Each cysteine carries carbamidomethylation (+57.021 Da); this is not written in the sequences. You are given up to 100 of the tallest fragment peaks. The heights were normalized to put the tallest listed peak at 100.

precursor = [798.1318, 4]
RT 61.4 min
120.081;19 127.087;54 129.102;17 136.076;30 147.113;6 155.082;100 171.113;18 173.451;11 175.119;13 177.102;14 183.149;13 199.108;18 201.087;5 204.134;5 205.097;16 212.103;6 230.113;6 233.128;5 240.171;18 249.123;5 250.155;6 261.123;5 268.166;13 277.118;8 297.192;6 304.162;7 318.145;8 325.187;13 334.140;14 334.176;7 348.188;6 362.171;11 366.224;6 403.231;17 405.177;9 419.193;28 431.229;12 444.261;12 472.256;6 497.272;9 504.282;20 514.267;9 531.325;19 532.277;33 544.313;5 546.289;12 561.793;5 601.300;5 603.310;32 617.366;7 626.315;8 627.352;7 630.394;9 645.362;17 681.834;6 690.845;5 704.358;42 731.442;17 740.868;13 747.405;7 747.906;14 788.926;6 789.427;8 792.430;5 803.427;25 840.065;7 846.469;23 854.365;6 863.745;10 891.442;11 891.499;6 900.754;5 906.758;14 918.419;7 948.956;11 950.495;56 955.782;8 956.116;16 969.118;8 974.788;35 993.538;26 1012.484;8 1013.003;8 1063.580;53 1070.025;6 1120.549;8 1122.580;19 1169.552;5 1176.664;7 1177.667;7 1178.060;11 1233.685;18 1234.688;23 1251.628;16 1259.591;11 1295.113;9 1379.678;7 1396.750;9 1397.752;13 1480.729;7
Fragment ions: 120.081 = F immonium; 127.087 = a2+; 136.076 = Y immonium; 155.082 = b2+; 171.113 = int. IG; 175.119 = y1+; 177.102 = int. GF-CO; 201.087 = int. EA; 205.097 = int. GF; 212.103 = int. TQ-H2O; 230.113 = int. TQ; 240.171 = a3+; 249.123 = int. FE-CO; 250.155 = b3-H2O+; 268.166 = b3+; 277.118 = int. FE; 297.192 = a4+; 304.162 = y2+; 325.187 = b4+; 334.140 = int. GFE; 366.224 = y6++; 403.231 = y3+; 405.177 = int. GFEA; 444.261 = a5+; 472.256 = b5+; 497.272 = y8++; 531.325 = y4+; 561.793 = y9++; 601.300 = b6+; 626.315 = y10++; 630.394 = y5+; 681.834 = y11-NH3++; 731.442 = y6+; 740.868 = y12++; 840.065 = y21+++; 846.469 = y7+; 863.745 = y22+++; 891.442 = y15++; 906.758 = y23+++; 948.956 = y16++; 955.782 = y24+++; 956.116 = y24+++ isotope; 974.788 = y25+++; 993.538 = y8+; 1012.484 = y26+++; 1013.003 = y17++; 1070.025 = y18++; 1120.549 = y19++; 1122.580 = y9+; 1169.552 = y20-NH3++; 1178.060 = y20++; 1251.628 = y10+; 1259.591 = y21++; 1295.113 = y22++; 1379.678 = y11+; 1480.729 = y12+
Call: GPIGFEAYDTNKDGMLTQEEFDTVKVER
P(correct): 0.99
Molecular formula: C139H213N35O49S
Monoisotopic mass: 3188.4972 Da
Precursor error: +0.3 ppm
Share of listed intensity explained: 56%
Bonds covered: 24 of 27
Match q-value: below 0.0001

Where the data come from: The study's record names Sulfurospirillum multivorans and Sulfurospirillum cavolei NBRC 109482. Experimental condition: material: cells; extract: crude extract, short SDS gel cleanup. Proteins were subjected to digestion with trypsin. Fragmentation was carried out by HCD, with Orbitrap Fusion as the instrument.